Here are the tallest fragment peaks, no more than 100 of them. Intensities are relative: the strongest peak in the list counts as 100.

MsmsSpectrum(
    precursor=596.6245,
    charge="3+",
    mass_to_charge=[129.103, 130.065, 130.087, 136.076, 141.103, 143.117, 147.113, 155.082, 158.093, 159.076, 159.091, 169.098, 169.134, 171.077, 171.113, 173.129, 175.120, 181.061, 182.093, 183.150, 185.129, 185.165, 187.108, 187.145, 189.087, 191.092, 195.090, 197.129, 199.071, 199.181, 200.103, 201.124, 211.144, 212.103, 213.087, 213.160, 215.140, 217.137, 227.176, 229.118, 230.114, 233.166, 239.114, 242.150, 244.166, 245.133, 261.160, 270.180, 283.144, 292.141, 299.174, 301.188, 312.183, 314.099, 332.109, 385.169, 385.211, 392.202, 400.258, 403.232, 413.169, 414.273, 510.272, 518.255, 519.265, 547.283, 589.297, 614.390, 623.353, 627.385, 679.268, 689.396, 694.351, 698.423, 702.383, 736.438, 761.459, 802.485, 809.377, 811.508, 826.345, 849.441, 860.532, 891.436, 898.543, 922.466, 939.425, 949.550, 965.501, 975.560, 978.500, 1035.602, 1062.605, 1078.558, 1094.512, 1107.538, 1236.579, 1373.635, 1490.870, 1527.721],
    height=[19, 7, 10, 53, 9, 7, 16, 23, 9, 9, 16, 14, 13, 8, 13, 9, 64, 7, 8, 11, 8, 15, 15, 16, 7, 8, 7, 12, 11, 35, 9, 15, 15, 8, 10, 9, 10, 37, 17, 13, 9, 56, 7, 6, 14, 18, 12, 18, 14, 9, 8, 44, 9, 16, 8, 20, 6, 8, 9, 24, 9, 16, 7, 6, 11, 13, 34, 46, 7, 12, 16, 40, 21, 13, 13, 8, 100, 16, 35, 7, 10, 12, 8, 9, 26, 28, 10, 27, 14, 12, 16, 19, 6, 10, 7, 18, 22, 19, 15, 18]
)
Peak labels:
175.120	y1
403.232	y3
518.255	y4
589.297	y5
702.383	y6
849.441	y7
978.500	y8
1107.538	y9
1236.579	y10
1373.635	y11
1527.721	y13
261.160	b2
939.425	b8
158.093	y1-NH3
233.166	a2
292.141	PGH internal
679.268	PGHEEE internal
Sequence: FLPGHEEEFLADLDR 99%
Calculated monoisotopic mass: 1786.8526 Da | Precursor mass error: -0.5 ppm | Residues whose order the peaks leave open: F1-L2, P3-G4, L13-D14

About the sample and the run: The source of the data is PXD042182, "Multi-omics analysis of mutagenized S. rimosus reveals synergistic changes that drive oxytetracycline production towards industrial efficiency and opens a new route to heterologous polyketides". The sample was sourced from Streptomyces rimosus subsp. rimosus. Recorded for this sample: material: cells. Proteolytic enzyme: trypsin. Spectrometer: Q Exactive HF. Multiply charged fragments may be listed at their singly charged m/z, since the data were charge-deconvoluted.